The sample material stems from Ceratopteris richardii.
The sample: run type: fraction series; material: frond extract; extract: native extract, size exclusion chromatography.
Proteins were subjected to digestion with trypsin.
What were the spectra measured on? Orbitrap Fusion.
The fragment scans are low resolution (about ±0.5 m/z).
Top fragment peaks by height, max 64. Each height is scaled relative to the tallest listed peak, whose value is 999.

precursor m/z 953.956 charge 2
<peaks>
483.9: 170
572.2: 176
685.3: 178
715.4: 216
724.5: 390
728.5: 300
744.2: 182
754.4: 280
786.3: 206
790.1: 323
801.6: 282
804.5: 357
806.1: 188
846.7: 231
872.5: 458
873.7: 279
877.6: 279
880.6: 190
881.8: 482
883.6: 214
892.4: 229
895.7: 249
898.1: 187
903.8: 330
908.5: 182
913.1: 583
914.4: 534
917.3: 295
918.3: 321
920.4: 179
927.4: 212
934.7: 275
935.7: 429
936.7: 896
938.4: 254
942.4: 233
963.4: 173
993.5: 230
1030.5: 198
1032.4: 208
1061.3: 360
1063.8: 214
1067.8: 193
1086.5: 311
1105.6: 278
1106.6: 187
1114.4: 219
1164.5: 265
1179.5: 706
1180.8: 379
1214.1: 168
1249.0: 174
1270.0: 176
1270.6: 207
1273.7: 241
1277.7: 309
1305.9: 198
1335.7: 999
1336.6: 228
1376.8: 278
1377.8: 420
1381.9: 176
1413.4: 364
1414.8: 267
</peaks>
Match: DSQQIGVGNGFWQIDSR
Match probability: 90%
Theoretical neutral mass: 1905.8969 Da
Bonds covered: 3 of 16
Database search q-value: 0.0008
Taxon: Ceratopteris richardii
Neutral mass: 1905.897 Da
Fragment ions: {"572.2": "b5", "728.5": "b7", "804.5": "y6", "938.4": "b10-H2O", "1105.6": "y9-NH3", "1106.6": "y9-NH3 isotope", "1179.5": "y10", "1335.7": "y12", "1336.6": "y12 isotope"}